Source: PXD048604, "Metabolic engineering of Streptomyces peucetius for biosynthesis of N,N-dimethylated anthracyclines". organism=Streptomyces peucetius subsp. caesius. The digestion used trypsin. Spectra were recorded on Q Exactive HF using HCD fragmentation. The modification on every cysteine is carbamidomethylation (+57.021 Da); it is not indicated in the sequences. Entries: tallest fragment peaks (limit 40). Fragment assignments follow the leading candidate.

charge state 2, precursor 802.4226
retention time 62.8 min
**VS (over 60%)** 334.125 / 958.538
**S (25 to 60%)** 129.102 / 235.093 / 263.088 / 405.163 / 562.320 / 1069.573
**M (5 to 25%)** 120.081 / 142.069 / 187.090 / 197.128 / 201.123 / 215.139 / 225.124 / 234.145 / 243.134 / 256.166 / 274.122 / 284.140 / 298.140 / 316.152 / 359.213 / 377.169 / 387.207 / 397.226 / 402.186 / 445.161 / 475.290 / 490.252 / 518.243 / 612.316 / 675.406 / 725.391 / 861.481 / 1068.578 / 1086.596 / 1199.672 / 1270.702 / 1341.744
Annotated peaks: 234.145 -> y2+; 475.290 -> y5+; 562.320 -> y6+; 675.406 -> y7+; 861.481 -> y8+; 958.538 -> y9+; 1086.596 -> y10+; 1199.672 -> y11+; 1270.702 -> y12+; 1341.744 -> y13+; 263.088 -> b2+; 334.125 -> b3+; 405.163 -> b4+; 518.243 -> b5+; 129.102 -> y1-H2O+; 1068.578 -> y10-H2O+; 1069.573 -> y10-NH3+; 235.093 -> a2+; 377.169 -> a4+; 490.252 -> a5+; 201.123 -> internal IS; 256.166 -> internal AAI; 274.122 -> internal MAA; 284.140 -> internal PW; 387.207 -> internal MAAI; 397.226 -> internal PWI; 612.316 -> internal PWISGA
Possible peptides:
* MMAAIQPWISGALSK, probability 99%
PTMs: none
Elemental formula: C72H118N18O19S2
Protein match: Vitamin B12-dependent ribonucleotide reductase (OGH68_27705, A0ABY6ICZ3)
Residues: 652-666
Protein's organism: Streptomyces peucetius
Observed mass: 1602.831 Da
Order not fixed by the main ion series: G11-L13, S14-K15